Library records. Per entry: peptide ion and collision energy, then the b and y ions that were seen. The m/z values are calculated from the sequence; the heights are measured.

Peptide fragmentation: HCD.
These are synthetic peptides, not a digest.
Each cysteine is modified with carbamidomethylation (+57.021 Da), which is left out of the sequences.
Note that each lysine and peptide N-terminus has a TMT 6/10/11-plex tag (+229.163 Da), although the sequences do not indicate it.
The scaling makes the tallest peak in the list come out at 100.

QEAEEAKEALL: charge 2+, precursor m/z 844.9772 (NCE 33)
358.229;28% (b1+)
487.271;30% (b2+)
558.308;12% (b3+)
622.848;21% (b7++)
687.369;88% (b8++)
722.888;100% (b9++)
779.430;89% (b10++)
802.524;11% (y5+)
816.394;24% (b5+)
873.561;16% (y6+)
887.431;16% (b6+)
1002.603;9% (y7+)
1131.646;7% (y8+)
1202.683;16% (y9+)
1331.726;12% (y10+)

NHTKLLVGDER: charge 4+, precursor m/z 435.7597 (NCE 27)
175.119;6% (y1+)
241.140;10% (b2++)
288.143;4% (y5++)
291.664;15% (b3++)
304.162;52% (y2+)
313.864;56% (b4+++)
344.213;5% (b1+)
351.559;100% (b5+++)
389.253;44% (b6+++)
419.188;3% (y3+)
422.276;13% (b7+++)
441.283;2% (b8+++)
470.292;17% (b4++)
476.210;33% (y4+)
479.626;22% (b9+++)
481.272;8% (b2+)
526.834;13% (b5++)
575.278;39% (y5+)
579.856;15% (y8++)
583.377;10% (b6++)
630.380;6% (y9++)
688.362;12% (y6+)
801.446;5% (y7+)

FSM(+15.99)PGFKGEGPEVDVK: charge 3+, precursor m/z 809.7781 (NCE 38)
376.276;57% (y1+)
377.239;32% (b1+)
464.271;38% (b2+)
475.344;100% (y2+)
590.371;26% (y3+)
611.306;9% (b3+)
635.357;3% (b7++)
689.440;15% (y4+)
728.389;4% (b9++)
758.443;7% (y10++)
818.482;3% (y5+)
831.977;4% (y11++)
860.488;3% (y12++)
869.947;2% (b12++)
909.014;31% (y13++)
912.449;2% (b6+)
915.535;10% (y6+)
972.556;19% (y7+)
976.995;2% (b14++)
1026.048;2% (y15++)
1101.599;2% (y8+)
1158.620;10% (y9+)